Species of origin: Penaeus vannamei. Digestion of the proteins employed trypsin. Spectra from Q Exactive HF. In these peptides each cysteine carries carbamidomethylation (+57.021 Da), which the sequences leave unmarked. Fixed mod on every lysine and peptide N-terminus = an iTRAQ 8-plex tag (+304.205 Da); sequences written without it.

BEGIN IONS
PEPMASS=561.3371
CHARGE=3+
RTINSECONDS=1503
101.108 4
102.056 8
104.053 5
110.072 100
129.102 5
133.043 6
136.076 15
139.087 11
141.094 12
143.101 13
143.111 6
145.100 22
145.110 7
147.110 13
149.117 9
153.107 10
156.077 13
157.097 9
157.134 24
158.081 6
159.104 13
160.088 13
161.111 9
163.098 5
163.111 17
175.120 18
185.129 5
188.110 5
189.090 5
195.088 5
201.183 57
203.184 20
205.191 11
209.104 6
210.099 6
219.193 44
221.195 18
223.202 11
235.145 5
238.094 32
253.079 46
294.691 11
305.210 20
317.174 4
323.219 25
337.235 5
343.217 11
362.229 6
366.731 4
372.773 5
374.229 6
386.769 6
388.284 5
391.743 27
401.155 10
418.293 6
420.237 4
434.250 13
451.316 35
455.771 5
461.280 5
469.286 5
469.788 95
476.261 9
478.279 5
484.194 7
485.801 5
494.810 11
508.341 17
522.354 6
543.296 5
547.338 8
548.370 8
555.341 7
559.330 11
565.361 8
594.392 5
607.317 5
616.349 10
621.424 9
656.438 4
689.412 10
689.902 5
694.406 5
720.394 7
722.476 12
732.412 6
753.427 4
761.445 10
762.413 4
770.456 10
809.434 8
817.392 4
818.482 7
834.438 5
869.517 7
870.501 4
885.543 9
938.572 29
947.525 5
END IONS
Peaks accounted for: y_1 at 451.32; y_2 at 565.36; y_3 at 694.41; b_3++ at 337.24; b_4++ at 386.77; b_6++ at 494.81; b_7++ at 559.33; b_8++ at 616.35; b_3-NH3 at 656.44; b_6-H2O++ at 485.80; prec-H2O+++ at 555.34; E immonium at 102.06; intact tag at 305.21
Matches:
* RLVVSEENK: fairly confident
Formula: C59[13C]14H128N20[15N]2O22 | Theoretical neutral mass: 1680.9984 Da | Precursor mass error: -5.3 ppm | Bonds covered: 5 of 8 | Organism: Penaeus vannamei | Order taken from the database: R1-V3, S5-E6